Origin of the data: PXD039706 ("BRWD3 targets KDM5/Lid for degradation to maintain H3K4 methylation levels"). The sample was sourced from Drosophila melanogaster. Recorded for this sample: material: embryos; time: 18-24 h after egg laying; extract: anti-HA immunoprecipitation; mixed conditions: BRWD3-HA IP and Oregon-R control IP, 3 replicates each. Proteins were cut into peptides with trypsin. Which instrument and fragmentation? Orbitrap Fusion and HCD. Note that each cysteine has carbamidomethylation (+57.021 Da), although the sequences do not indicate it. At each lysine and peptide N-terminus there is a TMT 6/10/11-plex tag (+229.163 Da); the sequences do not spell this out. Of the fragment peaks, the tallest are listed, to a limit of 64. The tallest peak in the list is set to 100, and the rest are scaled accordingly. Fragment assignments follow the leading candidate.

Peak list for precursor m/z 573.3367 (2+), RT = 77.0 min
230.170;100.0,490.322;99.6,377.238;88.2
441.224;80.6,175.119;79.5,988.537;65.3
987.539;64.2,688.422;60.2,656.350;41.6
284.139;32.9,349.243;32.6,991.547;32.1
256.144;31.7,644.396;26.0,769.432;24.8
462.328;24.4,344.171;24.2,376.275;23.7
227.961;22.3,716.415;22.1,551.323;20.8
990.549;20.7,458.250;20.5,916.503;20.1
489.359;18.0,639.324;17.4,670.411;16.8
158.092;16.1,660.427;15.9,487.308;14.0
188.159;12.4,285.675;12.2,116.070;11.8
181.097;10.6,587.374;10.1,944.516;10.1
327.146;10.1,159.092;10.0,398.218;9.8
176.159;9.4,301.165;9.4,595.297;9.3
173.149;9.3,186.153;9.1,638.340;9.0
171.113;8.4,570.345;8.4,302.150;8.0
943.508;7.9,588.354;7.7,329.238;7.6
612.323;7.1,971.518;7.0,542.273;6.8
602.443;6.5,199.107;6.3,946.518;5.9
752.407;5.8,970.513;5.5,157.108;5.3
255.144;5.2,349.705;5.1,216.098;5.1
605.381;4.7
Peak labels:
- 175.119: y1+
- 458.250: y3+
- 656.350: y5+
- 769.432: y6+
- 377.238: b1+
- 490.322: b2+
- 587.374: b3+
- 688.422: b4+
- 157.108: y1-H2O+
- 158.092: y1-NH3+
- 344.171: y2-NH3+
- 441.224: y3-NH3+
- 542.273: y4-NH3+
- 638.340: y5-H2O+
- 639.324: y5-NH3+
- 752.407: y6-NH3+
- 670.411: b4-H2O+
- 349.243: a1+
- 462.328: a2+
- 660.427: a4+
- 171.113: internal-PT-CO
- 181.097: internal-PT-H2O
- 199.107: internal-PT
- 256.144: internal-PW-CO
- 284.139: internal-PW
- 159.092: immonium W
- 230.170: whole tag
Putative peptide: FLPTPWR
Est. probability: 0.98
Formula: C54[13C]4H85N12[15N]O11 | Intensity explained: 61% | Cleavages seen: 5 of 6 | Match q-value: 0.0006 | Neutral mass: 1144.659 Da